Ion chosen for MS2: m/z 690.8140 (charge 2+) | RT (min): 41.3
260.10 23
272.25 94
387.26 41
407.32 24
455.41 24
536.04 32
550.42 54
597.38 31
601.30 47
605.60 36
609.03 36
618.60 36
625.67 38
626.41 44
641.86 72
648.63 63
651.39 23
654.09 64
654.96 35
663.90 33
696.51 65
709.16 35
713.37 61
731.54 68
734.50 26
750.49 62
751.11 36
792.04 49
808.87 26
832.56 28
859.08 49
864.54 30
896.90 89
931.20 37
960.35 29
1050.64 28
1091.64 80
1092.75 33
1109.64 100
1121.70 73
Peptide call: QMAGENVTYDPR - 0.99
Modifications: none | Protein's organism: Haloferax volcanii | Precursor neutral mass: 1379.613 Da
Assigned peaks:
mz,ion
260.10,b2
272.25,y2
387.26,y3
550.42,y4
651.39,y5
750.49,y6
864.54,y7
1050.64,y9
1109.64,b10
1121.70,y10

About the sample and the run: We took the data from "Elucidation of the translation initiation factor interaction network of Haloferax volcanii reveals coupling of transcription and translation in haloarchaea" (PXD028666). Source organism: Haloferax volcanii. Experimental condition: material: cytoplasmic extract, nickel affinity eluate; extract: His6-tag co-affinity isolation, tryptic digest. Protease for the digest: trypsin. The measurements used LTQ Orbitrap Velos as the mass spectrometer and CID for fragmentation. Low-resolution MS/MS; allow 0.5 m/z on fragment masses.